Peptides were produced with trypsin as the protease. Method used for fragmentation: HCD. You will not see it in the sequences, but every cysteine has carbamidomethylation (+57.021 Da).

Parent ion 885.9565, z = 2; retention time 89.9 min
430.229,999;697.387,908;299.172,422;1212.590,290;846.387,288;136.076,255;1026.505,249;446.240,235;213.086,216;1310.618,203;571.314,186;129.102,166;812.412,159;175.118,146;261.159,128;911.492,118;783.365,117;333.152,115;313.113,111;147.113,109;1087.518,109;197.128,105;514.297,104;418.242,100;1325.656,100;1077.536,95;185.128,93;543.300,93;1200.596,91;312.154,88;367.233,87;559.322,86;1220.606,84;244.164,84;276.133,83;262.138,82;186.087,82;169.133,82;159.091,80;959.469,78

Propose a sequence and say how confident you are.
1. LGQFLWDVDPGLPADK	secure, 99%

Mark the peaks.
129.102 (y1-H2O), 147.113 (y1), 159.091 (imm W), 186.087 (int GQ), 213.086 (int DP), 261.159 (int FL), 262.138 (y2), 276.133 (int QF), 299.172 (b3), 312.154 (int VDP), 418.242 (a4), 430.229 (y4), 446.240 (b4), 559.322 (b5), 697.387 (y7), 812.412 (y8), 911.492 (y9), 1026.505 (y10), 1212.590 (y11)

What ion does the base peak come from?
What appears at m/z 430.229 is y4, namely the last 4 residues (PADK), charge 1+.

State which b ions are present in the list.
b3, b4 and b5.

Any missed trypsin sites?
No missed sites.